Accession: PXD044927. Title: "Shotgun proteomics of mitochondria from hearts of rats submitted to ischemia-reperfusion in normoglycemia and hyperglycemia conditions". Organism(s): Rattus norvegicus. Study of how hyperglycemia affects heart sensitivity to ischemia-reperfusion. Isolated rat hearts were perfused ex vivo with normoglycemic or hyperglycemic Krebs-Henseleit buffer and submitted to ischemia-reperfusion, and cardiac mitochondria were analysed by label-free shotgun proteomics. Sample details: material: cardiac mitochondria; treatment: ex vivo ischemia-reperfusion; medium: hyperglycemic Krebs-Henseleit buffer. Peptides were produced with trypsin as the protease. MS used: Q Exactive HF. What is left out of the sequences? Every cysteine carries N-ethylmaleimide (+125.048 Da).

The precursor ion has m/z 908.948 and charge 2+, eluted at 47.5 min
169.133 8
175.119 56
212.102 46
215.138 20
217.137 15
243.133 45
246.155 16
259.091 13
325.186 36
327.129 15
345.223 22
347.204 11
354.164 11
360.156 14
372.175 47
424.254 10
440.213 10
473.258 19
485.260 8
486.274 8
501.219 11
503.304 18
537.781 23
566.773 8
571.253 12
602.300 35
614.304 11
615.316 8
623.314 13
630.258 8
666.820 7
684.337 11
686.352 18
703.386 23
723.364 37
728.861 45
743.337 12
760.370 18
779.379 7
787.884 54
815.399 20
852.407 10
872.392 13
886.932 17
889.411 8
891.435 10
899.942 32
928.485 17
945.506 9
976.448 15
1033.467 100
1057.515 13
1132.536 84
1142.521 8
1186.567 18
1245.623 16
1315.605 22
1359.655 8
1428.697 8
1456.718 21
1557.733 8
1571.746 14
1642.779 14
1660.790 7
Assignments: 175.119 -> y1 +R; 246.155 -> y2 +A; 347.204 -> y3 +T; 503.304 -> y4 +R; 703.386 -> y6 +AE; 945.506 -> y8 +LE; 473.258 -> y8++; 537.781 -> y9++ +E; 602.300 -> y10++ +E; 666.820 -> y11++ +E; 723.364 -> y12++ +L; 787.884 -> y13++ +E; 852.407 -> y14++ +E; 243.133 -> b2 +IE; 372.175 -> b3 +E; 485.260 -> b4 +L; 614.304 -> b5 +E; 743.337 -> b6 +E; 872.392 -> b7 +E; 1571.746 -> b13; 1642.779 -> b14 +A; 486.274 -> y4-NH3; 615.316 -> y5-NH3; 686.352 -> y6-NH3; 815.399 -> y7-NH3; 928.485 -> y8-NH3; 1057.515 -> y9-NH3; 1186.567 -> y10-NH3; 1315.605 -> y11-NH3; 1428.697 -> y12-NH3; 1557.733 -> y13-NH3; 779.379 -> y13-NH3++; 354.164 -> b3-H2O; 215.138 -> a2; 899.942 -> parent-H2O++; 259.091 -> int EE; 501.219 -> int EELE
Candidates:
  IEELEEELEAERTAR [95%]
  IEELEEEIEAERATR [5%]
More than one peptide fits the precursor and some of the fragments.
Modified residues: none
Elemental formula: C75H125N21O31
Monoisotopic mass: 1815.8850 Da
Share of listed intensity explained: 55%
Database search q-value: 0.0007
Precursor neutral mass: 1815.881 Da
Order taken from the database: L8-E9, A10-E11
Apparently also in the isolation window: IMDPNIVGSEHYDVAR, charge 2, m/z 908.44; its peaks: 345.223 -> y3; 360.156 -> b3; 571.253 -> b5; 623.314 -> y5; 684.337 -> b6; 760.370 -> y6; 889.411 -> y7; 976.448 -> y8; 1033.467 -> y9; 1132.536 -> y10; 1245.623 -> y11; 1359.655 -> y12; 1456.718 -> y13